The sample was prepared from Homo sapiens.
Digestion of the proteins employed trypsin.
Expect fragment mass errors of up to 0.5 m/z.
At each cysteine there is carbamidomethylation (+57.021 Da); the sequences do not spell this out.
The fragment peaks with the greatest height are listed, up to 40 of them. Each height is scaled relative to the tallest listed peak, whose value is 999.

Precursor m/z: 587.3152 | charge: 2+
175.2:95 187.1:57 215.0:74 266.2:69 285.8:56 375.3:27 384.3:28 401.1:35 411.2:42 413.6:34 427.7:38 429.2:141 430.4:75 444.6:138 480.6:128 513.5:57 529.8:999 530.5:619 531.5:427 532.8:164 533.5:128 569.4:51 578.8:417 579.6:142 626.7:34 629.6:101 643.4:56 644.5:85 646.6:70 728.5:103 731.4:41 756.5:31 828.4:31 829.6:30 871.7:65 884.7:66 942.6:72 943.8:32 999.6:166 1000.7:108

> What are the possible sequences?
DVAE[Methyl]VDTVRR (good, 90%)

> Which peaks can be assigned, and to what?
175.2 is y1, 187.1 is a2, 411.2 is b4-H2O, 429.2 is b4, 430.4 is y3, 480.6 is y8^2, 513.5 is y4-H2O, 529.8 is y9^2, 578.8 is parent-H2O^2, 643.4 is b6, 728.5 is y6-NH3, 942.6 is y8-NH3, 943.8 is y8-NH3+i, 999.6 is b9, 1000.7 is b9+i

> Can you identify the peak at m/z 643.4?
m/z 643.4 represents b6, namely the first 6 residues (DVAEVD), charge 1+.

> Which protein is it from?
Plectin (PLEC, Q15149), residues 3146 to 3155.

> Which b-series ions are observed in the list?
b4, b6 and b9.